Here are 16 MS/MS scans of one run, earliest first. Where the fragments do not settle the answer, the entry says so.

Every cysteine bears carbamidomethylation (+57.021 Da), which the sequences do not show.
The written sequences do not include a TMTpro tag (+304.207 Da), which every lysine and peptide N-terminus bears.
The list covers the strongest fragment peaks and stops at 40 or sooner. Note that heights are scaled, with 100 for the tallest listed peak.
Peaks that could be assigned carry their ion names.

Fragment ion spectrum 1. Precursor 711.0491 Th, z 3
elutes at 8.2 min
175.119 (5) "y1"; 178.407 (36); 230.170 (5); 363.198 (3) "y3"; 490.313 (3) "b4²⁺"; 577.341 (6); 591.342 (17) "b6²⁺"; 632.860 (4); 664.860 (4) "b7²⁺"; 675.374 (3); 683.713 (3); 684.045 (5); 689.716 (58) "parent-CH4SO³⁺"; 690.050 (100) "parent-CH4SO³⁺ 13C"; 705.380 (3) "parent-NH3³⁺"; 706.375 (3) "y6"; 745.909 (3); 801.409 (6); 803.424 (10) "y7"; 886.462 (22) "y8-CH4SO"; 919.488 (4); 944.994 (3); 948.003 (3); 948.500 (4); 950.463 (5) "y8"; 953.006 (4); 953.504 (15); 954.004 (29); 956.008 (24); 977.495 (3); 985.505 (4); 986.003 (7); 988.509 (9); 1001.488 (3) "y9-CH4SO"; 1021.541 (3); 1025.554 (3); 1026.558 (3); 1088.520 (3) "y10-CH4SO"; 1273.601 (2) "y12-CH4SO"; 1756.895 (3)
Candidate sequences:
1. GKNASDM(+15.99)PETITSR [90%]
Theoretical neutral mass: 2130.1236 Da | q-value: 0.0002 | Source protein: Signal peptide peptidase (HM13, Q8TCT9)

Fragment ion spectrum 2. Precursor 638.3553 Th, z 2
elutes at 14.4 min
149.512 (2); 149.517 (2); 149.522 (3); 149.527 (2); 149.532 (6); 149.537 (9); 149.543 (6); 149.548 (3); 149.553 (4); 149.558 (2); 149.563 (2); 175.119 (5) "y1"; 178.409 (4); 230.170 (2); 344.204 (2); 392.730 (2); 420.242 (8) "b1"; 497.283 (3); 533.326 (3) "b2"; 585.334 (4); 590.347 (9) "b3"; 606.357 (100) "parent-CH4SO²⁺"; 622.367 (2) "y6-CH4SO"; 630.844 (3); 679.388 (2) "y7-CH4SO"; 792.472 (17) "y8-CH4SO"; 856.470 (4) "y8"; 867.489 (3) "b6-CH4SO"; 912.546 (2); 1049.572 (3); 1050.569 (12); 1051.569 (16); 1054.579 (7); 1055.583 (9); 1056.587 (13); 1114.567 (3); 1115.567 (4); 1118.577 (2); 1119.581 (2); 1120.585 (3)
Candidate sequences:
1. DLGPPM(+15.99)VAR [90%]
Theoretical neutral mass: 1274.6977 Da | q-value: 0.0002 | Source protein: Epithelial discoidin domain-containing receptor 1 (DDR1, Q08345)

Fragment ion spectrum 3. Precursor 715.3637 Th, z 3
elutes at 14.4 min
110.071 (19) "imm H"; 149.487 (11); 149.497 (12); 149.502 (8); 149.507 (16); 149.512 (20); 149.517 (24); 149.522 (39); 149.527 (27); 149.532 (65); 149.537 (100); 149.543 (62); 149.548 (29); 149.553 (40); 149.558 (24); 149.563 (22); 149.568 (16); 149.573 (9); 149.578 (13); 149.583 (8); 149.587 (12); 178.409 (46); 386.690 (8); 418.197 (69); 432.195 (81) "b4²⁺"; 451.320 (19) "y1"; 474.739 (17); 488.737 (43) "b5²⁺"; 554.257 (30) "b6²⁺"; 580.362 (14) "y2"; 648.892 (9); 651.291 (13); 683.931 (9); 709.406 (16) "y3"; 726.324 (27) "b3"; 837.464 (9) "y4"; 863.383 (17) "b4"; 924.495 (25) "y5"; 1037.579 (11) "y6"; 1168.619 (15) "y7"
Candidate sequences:
1. TCCHIMLSQEEK [99%]
Theoretical neutral mass: 2143.0721 Da | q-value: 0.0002 | Source protein: DNA-directed RNA polymerase III subunit RPC1 (POLR3A, O14802)

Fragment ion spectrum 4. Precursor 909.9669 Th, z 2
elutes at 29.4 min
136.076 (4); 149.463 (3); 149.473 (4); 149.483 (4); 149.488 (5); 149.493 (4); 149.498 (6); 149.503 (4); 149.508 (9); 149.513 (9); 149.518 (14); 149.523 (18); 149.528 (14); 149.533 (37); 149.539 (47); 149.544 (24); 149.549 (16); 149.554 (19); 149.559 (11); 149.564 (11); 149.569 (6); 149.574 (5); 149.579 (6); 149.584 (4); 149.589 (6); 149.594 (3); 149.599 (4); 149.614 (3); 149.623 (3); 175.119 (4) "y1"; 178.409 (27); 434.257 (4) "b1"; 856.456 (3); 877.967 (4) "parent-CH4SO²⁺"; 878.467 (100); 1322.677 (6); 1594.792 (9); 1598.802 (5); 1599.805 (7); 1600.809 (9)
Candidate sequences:
1. EGEFTLSAM(+15.99)TSGIR [60%]

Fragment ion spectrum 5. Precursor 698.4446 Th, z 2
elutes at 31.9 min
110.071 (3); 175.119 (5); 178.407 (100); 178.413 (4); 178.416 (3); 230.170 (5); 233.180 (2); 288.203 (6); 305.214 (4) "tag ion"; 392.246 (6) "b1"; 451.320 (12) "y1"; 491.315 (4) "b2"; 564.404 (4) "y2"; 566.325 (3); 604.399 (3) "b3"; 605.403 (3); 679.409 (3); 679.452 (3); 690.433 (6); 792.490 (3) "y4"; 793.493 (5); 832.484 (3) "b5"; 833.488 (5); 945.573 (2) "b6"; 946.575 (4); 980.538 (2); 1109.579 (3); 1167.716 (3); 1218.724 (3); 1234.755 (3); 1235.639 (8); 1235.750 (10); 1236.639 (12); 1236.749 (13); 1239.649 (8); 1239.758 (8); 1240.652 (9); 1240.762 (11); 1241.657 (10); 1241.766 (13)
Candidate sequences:
1. SVLNNLK [90%]
Theoretical neutral mass: 1394.8742 Da | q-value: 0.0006 | Source protein: General transcription factor IIE subunit 1 (GTF2E1, P29083)

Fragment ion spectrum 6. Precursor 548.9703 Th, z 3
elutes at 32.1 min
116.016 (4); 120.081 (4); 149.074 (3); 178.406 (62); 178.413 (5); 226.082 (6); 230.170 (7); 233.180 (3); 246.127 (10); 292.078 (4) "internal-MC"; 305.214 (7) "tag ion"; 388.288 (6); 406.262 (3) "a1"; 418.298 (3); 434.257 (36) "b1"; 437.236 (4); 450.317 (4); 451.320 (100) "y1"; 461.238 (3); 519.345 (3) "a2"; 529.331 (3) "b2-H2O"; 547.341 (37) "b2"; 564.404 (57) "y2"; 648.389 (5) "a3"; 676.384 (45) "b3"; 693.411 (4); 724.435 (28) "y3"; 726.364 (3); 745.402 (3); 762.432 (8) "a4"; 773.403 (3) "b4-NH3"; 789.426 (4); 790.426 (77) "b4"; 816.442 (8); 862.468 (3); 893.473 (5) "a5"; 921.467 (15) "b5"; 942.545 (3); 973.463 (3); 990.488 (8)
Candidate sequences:
1. EIENMCLK [99%]
Theoretical neutral mass: 1643.8872 Da | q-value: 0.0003 | Source protein: Centromere protein F (CENPF, P49454)

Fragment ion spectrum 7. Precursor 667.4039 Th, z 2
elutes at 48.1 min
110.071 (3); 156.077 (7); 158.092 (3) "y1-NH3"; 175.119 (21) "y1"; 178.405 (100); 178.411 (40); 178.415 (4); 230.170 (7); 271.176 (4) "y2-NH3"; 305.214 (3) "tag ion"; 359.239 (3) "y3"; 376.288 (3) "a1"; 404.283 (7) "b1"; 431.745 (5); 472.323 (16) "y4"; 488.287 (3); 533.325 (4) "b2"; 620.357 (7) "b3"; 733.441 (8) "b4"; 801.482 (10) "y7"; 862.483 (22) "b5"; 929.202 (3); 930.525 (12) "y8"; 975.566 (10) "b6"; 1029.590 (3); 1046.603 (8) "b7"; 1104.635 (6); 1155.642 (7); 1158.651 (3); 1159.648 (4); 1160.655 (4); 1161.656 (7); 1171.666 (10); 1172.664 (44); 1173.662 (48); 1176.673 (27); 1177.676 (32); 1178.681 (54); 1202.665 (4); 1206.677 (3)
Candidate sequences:
1. VESLELAIR [99%]
Theoretical neutral mass: 1332.7938 Da | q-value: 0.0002 | Source protein: Paladin (PALD1, Q9ULE6)

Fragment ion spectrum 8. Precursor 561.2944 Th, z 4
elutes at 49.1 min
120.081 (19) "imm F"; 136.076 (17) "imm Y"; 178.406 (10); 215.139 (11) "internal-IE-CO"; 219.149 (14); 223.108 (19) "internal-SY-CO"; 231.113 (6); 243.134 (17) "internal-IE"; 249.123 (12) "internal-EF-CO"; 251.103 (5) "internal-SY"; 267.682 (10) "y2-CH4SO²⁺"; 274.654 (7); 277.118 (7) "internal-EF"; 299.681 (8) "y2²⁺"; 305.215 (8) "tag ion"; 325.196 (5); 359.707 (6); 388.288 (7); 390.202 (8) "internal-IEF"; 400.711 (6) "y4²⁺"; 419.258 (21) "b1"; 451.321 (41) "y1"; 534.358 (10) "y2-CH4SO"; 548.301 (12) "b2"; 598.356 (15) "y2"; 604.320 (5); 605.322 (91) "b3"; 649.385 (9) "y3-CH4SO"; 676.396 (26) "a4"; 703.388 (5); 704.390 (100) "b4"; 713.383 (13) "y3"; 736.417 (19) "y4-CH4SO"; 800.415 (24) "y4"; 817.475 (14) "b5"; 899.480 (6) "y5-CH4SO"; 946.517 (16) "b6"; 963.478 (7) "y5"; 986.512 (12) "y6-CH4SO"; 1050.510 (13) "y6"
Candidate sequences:
1. NEGVIEFVSYSDM(+15.99)K [99%]
Theoretical neutral mass: 2241.1484 Da | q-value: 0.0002 | Source protein: Serine/arginine-rich splicing factor 4 (SRSF4, Q08170)

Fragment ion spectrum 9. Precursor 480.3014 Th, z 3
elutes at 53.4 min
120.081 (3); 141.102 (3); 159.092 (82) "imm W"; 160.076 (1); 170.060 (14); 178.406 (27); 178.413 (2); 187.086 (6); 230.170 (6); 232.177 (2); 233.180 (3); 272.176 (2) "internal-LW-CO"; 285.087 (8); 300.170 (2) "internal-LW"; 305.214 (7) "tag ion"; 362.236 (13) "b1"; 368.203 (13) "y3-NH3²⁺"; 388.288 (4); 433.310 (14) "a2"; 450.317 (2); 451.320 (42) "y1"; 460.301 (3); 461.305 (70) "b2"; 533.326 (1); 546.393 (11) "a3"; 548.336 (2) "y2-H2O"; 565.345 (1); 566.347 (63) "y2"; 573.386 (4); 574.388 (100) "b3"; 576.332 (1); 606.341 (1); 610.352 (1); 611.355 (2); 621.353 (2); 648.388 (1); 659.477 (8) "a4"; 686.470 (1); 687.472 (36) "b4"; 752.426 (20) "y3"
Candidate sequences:
1. GVLLWDK [99%]
Theoretical neutral mass: 1437.8841 Da | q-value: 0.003 | Source protein: 5'-nucleotidase domain-containing protein 3 (NT5DC3, Q86UY8)

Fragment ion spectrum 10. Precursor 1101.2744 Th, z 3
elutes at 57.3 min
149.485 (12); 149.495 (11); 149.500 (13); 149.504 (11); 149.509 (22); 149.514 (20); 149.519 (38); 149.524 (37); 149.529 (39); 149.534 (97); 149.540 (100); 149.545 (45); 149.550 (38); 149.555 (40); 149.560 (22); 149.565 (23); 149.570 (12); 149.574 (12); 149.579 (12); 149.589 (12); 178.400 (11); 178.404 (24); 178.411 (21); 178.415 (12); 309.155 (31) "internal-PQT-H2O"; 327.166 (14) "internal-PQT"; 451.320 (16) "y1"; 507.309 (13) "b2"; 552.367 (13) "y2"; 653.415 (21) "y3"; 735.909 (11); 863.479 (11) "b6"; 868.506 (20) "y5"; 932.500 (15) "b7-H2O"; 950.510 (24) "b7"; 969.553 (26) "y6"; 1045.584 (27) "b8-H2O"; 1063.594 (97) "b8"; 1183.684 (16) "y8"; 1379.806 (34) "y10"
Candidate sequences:
1. TTPSATSLPQTVVM(+15.99)TSPVTLTSQTTK [90%]
Theoretical neutral mass: 3300.7984 Da | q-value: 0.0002 | Source protein: Cyclic AMP-dependent transcription factor ATF-1 (ATF1, P18846)

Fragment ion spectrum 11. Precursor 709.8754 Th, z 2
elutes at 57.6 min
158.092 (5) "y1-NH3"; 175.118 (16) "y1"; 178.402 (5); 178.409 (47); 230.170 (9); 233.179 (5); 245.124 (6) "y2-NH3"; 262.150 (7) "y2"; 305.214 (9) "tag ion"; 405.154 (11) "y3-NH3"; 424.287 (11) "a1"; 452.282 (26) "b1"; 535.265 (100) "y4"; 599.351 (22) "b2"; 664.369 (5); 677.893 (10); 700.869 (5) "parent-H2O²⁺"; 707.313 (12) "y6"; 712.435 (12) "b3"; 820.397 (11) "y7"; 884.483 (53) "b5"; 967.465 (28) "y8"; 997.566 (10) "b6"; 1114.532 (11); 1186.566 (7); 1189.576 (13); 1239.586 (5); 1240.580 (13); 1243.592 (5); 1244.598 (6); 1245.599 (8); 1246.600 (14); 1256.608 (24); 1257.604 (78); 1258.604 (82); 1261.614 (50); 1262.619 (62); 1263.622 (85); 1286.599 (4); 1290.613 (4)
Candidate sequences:
1. FFLGDLCSR [99%]
Theoretical neutral mass: 1417.7349 Da | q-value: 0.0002 | Source protein: Sterol-4-alpha-carboxylate 3-dehydrogenase, decarboxylating (NSDHL, Q15738)

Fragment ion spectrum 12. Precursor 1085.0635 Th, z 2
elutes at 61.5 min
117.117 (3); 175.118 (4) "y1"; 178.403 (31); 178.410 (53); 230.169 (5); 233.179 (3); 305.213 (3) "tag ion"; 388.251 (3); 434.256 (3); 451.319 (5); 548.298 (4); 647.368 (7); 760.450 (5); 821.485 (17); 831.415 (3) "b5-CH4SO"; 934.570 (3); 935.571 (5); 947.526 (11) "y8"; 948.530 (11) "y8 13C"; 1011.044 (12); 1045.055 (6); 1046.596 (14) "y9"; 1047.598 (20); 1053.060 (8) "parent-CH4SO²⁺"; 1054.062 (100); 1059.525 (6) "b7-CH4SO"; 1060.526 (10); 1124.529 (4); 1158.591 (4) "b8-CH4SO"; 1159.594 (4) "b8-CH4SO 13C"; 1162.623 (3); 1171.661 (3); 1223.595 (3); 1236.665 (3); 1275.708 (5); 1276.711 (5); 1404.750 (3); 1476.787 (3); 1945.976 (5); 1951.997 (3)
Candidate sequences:
1. M(+15.99)ENAELDVPIQSVFTR [60%]

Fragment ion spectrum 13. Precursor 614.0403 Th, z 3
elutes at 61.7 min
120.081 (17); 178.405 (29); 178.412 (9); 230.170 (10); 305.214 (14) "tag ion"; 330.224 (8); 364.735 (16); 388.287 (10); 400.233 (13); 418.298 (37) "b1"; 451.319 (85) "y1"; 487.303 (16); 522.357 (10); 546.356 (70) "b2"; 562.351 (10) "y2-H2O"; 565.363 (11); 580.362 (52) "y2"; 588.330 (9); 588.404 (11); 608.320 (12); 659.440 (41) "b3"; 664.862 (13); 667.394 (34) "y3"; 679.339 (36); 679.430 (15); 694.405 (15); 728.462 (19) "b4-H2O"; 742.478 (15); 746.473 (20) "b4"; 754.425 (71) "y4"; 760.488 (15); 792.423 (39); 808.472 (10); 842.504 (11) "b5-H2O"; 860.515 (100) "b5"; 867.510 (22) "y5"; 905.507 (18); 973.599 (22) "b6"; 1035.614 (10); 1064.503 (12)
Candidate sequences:
1. IQLSNILSSEK [99%]
Theoretical neutral mass: 1839.0963 Da | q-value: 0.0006 | Source protein: Centrosomal protein of 120 kDa (CEP120, Q8N960)

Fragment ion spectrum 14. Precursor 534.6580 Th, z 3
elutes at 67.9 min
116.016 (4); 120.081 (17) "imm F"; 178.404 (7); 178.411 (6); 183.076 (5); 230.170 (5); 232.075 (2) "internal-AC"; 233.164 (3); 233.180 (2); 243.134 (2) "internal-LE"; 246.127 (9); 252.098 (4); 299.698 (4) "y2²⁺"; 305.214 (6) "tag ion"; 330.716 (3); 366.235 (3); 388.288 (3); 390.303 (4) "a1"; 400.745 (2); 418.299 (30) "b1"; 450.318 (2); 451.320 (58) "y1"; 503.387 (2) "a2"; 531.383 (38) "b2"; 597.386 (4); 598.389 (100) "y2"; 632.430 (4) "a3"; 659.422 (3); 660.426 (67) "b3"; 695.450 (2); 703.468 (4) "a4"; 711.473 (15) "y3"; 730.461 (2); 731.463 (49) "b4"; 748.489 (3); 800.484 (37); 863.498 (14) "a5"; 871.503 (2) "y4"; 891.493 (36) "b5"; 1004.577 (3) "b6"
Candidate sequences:
1. LLEACIFK [99%]
Theoretical neutral mass: 1600.9508 Da | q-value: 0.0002 | Source protein: Nesprin-2 (SYNE2, Q8WXH0)

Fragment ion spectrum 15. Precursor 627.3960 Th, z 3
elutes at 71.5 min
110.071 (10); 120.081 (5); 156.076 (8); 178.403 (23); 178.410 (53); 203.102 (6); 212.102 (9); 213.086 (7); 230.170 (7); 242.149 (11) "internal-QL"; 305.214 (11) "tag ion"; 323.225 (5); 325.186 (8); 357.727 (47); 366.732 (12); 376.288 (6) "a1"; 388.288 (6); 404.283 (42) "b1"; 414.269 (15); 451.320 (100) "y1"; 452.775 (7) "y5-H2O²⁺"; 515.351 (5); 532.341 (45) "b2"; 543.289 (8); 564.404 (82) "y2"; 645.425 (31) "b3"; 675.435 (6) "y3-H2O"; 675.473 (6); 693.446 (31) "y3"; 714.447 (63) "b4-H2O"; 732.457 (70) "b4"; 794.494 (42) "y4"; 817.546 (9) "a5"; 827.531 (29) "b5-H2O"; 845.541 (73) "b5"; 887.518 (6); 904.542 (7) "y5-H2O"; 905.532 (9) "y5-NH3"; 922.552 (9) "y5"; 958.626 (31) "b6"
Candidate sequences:
1. VQLSLLQTELK [99%]
Theoretical neutral mass: 1879.1639 Da | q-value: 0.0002 | Source protein: Pericentrin (PCNT, O95613)

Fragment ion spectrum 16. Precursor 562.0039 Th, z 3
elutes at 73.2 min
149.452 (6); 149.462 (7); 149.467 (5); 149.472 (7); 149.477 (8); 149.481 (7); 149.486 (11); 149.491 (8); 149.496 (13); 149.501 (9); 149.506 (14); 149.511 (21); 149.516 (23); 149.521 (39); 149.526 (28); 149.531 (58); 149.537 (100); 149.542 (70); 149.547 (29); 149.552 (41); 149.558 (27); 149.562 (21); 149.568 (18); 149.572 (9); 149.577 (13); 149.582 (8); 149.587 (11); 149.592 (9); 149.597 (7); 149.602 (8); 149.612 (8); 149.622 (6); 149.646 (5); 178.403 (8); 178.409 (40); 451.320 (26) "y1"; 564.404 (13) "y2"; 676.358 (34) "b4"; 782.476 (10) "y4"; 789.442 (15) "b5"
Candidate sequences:
1. EGANLLSMLK [90%]
Theoretical neutral mass: 1682.9886 Da | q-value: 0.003 | Source protein: Pericentrin (PCNT, O95613)

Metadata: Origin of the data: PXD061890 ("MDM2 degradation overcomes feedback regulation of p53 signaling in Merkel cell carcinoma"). Taxon: Homo sapiens. Peptides were generated by digestion with trypsin. Data were collected with HCD fragmentation on Orbitrap Fusion Lumos.